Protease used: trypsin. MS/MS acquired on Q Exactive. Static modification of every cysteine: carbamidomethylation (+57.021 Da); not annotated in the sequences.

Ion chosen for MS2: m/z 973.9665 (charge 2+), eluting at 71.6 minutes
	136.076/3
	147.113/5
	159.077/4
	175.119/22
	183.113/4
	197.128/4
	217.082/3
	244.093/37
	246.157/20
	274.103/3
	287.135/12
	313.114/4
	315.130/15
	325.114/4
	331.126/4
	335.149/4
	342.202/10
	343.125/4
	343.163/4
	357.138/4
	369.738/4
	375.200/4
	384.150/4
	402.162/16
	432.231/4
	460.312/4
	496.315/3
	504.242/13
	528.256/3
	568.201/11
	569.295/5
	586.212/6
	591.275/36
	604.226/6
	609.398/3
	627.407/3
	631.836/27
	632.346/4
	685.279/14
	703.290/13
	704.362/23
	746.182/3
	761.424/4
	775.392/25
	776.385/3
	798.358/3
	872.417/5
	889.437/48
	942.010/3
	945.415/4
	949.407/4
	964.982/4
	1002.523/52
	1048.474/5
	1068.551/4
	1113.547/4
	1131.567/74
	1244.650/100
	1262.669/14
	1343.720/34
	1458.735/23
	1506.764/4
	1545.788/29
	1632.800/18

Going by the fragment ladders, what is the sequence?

The precursor sits at m/z 973.9665 with charge 2+, so the neutral mass is 1945.918 Da.

Beginning at water plus a proton (19.018), read the y ions from the C-terminus:
y1 175.119: +156.101 = R
y2 246.157: +71.038 = A
y3 375.200: +129.043 = E
y4 504.242: +129.042 = E
y5 591.275: +87.033 = S
y6 704.362: +113.087 = L/I
y7 775.392: +71.030 = A
y8 889.437: +114.045 = N
y9 1002.523: +113.086 = L/I
y10 1131.567: +129.044 = E
y11 1244.650: +113.083 = L/I
y12 1343.720: +99.070 = V
y13 1458.735: +115.015 = D
y15 1632.800: +174.065 = a mass that would fit S + S
The last y ion falls 314.13 short of MH+, which corresponds to a gap consistent with Q + W

b-ion series, N-terminus onward, starting at 1.007 (a proton):
b? 244.093: +243.086 = a gap consistent with D + Q, or E + N, or G + W
b? 315.130: +71.037 = A
b? 402.162: +87.032 = S
b? 604.226: +202.064 = a gap consistent with A + M, or D + S
b? 703.290: +99.064 = V
b? 945.415: +242.125 = a gap consistent with E + L/I, or K + N

Across the two ladders, b 402.162 to the complement of y 1458.735: 87.04 = S

Sequence with mass gaps: <243.086>ASSDVLELNALSEEAR. L stands for leucine or isoleucine, which have the same mass.

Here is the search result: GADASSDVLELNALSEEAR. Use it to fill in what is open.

- GAD: calculated 243.086, observed 243.086
Total: 1945.923 Da calculated, 1945.918 Da from the precursor.

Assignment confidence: 99%
Marked peaks: 175.119 is y1 +R, 246.157 is y2 +A, 375.200 is y3 +E, 504.242 is y4 +E, 591.275 is y5 +S, 704.362 is y6 +L, 775.392 is y7 +A, 889.437 is y8 +N, 1002.523 is y9 +L, 1131.567 is y10 +E, 1244.650 is y11 +L, 1343.720 is y12 +V, 1458.735 is y13 +D, 1545.788 is y14 +S, 1632.800 is y15 +S, 244.093 is b3 +GAD, 315.130 is b4 +A, 402.162 is b5 +S, 604.226 is b7 +SD, 703.290 is b8 +V, 945.415 is b10 +LE, 872.417 is y8-NH3, 1113.547 is y10-H2O, 384.150 is b5-H2O, 586.212 is b7-H2O, 685.279 is b8-H2O, 798.358 is b9-H2O, 287.135 is a4, 159.077 is int AS, 217.082 is int SE, 274.103 is int DAS, 342.202 is int VLE